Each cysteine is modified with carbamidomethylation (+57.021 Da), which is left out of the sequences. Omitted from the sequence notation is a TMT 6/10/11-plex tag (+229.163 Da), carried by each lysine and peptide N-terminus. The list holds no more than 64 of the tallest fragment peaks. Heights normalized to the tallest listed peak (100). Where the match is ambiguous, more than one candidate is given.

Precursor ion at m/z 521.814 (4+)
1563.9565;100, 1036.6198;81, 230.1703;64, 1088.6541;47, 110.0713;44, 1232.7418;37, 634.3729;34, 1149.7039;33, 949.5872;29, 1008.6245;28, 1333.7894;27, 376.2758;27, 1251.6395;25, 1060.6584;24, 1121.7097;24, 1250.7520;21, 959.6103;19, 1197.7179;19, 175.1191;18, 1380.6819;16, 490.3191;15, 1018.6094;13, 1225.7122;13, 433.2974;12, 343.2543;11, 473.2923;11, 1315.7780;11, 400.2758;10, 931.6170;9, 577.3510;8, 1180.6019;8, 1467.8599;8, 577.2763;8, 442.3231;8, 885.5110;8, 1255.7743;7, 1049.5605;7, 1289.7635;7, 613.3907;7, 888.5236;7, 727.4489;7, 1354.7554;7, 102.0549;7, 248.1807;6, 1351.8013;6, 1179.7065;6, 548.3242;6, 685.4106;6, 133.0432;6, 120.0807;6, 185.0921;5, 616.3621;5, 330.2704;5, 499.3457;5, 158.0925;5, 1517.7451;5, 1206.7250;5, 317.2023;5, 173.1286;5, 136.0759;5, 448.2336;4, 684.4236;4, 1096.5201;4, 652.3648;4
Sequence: KFTNSLTTVGSNK
Match probability: 99%
Runners-up: none found
Cleavages seen: 9 of 12; From protein: Protein NOXP20 (FAM114A1, Q8IWE2); Residues: 503-515; Organism: Homo sapiens; Precursor neutral mass: 2083.227 Da
Assigned peaks: 120.0807 [F immonium], 230.1703 [intact tag], 376.2758 [y1], 473.2923 [y2-NH3], 490.3191 [y2], 577.3510 [y3], 616.3621 [y4-H2O], 634.3729 [y4], 949.5872 [b4], 1008.6245 [a5], 1018.6094 [b5-H2O], 1036.6198 [b5], 1121.7097 [a6], 1149.7039 [b6], 1232.7418 [b7-H2O], 1250.7520 [b7], 1333.7894 [b8-H2O], 1351.8013 [b8]

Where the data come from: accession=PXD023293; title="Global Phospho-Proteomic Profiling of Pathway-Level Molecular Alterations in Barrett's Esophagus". The sample under study is from Homo sapiens. Pilot study mapping proteome and phosphoproteome changes in Barrett's esophagus lesions versus paired adjacent normal squamous tissue and biopsies from non-Barrett's patients. Two cohorts of ten biopsies each (discovery, deeply fractionated; validation, shallow) were TMT-multiplexed, with phosphopeptide enrichment. The sample: material: esophageal biopsy; multiplexed: Barrett's esophagus, paired adjacent normal and non-Barrett's control biopsies. The protease here was trypsin. The instrument used was Q Exactive HF-X. Fragment m/z values are singly charged equivalents where a charge could be assigned, and as recorded otherwise.